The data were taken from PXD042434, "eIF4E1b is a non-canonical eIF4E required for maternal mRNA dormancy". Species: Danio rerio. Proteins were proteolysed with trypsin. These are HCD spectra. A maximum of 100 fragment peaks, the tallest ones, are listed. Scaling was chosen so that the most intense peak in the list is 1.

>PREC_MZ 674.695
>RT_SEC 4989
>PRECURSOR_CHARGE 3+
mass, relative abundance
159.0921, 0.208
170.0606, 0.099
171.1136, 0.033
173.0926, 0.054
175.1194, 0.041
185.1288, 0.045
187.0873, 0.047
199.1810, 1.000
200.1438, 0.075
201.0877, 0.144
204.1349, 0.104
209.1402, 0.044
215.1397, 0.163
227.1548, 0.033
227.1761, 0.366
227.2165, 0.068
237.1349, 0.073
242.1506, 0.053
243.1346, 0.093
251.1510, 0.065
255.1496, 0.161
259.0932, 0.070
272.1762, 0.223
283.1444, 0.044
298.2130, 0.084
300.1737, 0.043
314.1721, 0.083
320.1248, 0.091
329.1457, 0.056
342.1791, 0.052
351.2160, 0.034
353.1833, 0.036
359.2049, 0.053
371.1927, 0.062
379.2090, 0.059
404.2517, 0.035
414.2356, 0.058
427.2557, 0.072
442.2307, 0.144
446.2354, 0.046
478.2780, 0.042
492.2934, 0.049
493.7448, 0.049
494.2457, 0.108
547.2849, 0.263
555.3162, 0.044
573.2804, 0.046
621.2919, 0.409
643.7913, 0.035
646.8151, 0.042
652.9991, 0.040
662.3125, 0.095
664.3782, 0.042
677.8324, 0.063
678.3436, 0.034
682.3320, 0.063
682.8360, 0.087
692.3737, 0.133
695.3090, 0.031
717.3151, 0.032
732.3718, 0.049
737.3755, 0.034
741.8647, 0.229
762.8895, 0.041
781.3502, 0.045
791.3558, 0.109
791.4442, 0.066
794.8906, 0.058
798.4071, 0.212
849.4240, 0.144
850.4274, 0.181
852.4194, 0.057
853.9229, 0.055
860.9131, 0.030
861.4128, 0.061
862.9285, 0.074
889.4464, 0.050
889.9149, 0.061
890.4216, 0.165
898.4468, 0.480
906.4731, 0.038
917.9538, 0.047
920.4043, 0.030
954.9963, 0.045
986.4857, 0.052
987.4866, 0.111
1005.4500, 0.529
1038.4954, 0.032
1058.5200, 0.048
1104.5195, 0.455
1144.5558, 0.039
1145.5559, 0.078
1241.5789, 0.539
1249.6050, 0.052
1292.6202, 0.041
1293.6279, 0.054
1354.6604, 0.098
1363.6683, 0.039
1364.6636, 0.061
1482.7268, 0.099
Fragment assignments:
y1+ +R 175.12
y3+ +PS 359.20
y4+ +S 446.24
y5+ +T 547.28
y6+ +D 662.31
y7+ +E 791.36
y8+ +V 890.42
y9+ +D 1005.45
y10+ +V 1104.52
y11+ +H 1241.58
y11++ 621.29
y12+ +I 1354.66
y12++ 677.83
y14+ +GA 1482.73
y14++ 741.86
y15++ +I 798.41
y16++ +E 862.93
y17++ +A 898.45
y18++ +I 955.00
b2+ +LI 227.18
b3+ +A 298.21
b4+ +E 427.26
y3-NH3+ 342.18
y16-H2O++ 853.92
y17-H2O++ 889.45
a2+ 199.18
int. IG 171.11
int. AE-CO 173.09
int. IA 185.13
int. AE 201.09
int. HV-CO 209.14
int. EI-CO 215.14
int. HV 237.13
int. IGA 242.15
int. EI 243.13
int. IH 251.15
int. IAE 314.17
int. AEIG 371.19
int. GAIH 379.21
Putative peptide: LIAEIGAIHVDVEDTSPSR
Certainty: fairly confident
Modifications: none | Theoretical neutral mass: 2021.0429 Da | Measured neutral mass: 2021.063 Da | Order not shown by the fragments: G6-A7, P17-S18